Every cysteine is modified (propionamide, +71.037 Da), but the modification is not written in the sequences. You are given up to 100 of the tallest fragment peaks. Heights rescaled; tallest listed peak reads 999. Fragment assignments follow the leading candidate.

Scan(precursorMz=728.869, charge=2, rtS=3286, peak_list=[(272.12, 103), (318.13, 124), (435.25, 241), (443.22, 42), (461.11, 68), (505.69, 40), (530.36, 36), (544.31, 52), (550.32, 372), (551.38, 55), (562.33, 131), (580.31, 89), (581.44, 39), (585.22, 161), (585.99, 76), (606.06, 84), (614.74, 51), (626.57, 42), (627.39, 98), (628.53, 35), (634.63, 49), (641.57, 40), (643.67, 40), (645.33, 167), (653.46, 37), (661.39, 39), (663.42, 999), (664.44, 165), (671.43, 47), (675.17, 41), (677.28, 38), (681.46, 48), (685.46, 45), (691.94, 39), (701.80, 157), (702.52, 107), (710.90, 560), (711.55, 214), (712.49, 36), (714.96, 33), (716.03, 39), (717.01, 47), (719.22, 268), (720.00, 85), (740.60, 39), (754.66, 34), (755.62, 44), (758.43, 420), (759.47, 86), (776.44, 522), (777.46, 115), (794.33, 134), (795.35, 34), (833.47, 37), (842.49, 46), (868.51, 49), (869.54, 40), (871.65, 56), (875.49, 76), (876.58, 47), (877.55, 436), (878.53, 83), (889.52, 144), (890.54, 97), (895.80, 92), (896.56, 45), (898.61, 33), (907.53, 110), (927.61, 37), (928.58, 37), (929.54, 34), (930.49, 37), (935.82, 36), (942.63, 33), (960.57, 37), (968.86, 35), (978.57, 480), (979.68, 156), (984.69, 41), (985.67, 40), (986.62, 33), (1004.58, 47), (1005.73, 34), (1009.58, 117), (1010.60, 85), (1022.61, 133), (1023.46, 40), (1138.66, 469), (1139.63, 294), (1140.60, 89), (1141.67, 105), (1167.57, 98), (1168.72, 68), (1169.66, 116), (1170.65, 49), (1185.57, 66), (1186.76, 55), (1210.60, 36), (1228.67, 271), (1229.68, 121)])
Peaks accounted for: 272.12 y2, 435.25 y3, 550.32 y4, 551.38 y4 iso1, 562.33 b5-H2O, 580.31 b5, 581.44 b5 iso1, 645.33 y5-H2O, 663.42 y5, 681.46 b6, 776.44 y6, 777.46 y6 iso1, 794.33 b7, 795.35 b7 iso1, 877.55 y7, 878.53 y7 iso1, 889.52 b8-H2O, 890.54 b8-H2O iso1, 907.53 b8, 960.57 y8-H2O, 978.57 y8, 979.68 y8 iso1, 1004.58 b9-H2O, 1005.73 b9-H2O iso1, 1022.61 b9, 1023.46 b9 iso1, 1141.67 y9, 1167.57 b10-H2O, 1168.72 b10-H2O iso1, 1185.57 b10, 1186.76 b10 iso1, 1210.60 y10-H2O, 1228.67 y10, 1229.68 y10 iso1
Rank 1: EVSYTTIIDYPR
Probability correct: 99%
Modifications: none
Chemical formula: C66H101N15O22
Calculated monoisotopic mass: 1455.7246 Da
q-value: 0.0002
Observed mass: 1455.723 Da

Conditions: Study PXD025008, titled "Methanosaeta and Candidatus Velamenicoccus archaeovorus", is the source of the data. Digestion was done with trypsin. MS/MS on LTQ Orbitrap Velos, fragmentation by CID. Fragment masses are of low resolution, good to about 0.5 m/z.